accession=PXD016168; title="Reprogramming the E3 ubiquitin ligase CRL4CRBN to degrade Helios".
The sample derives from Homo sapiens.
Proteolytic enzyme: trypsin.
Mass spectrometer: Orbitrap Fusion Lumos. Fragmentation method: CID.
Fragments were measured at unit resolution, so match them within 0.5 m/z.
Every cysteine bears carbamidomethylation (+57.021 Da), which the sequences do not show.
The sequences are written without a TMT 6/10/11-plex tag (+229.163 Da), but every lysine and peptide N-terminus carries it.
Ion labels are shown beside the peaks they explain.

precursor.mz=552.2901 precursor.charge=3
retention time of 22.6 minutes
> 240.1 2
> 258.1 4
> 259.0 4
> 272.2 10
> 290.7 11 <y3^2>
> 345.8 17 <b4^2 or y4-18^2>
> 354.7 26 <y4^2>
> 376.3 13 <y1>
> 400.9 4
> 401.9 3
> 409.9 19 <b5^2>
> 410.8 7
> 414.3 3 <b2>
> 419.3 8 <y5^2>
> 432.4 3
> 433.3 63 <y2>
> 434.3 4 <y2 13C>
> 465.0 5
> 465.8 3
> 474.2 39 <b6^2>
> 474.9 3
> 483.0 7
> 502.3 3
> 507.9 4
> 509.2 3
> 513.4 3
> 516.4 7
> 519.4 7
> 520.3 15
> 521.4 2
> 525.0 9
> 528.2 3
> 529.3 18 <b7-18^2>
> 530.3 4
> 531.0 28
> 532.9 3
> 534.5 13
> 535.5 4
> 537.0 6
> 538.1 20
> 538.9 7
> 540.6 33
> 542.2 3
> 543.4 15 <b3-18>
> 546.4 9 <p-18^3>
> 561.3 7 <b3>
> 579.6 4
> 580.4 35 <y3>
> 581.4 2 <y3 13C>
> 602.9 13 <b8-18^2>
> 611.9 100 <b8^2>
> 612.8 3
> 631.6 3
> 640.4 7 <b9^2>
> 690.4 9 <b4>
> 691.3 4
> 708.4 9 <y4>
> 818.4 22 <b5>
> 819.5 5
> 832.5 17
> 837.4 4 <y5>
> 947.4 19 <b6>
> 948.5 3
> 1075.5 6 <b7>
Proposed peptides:
- LAM(+15.99)EQEQM(+15.99)GK - very strong
PTMs: oxidation on M3 and oxidation on M8
Chemical formula: C63[13C]8H121N15[15N]2O23S2
Theoretical neutral mass: 1653.8472 Da
Share of listed intensity explained: 64%
Cleavages seen: 8 of 9
Protein's organism: Homo sapiens
Precursor neutral mass: 1653.848 Da
Residues whose order the peaks leave open: L1-A2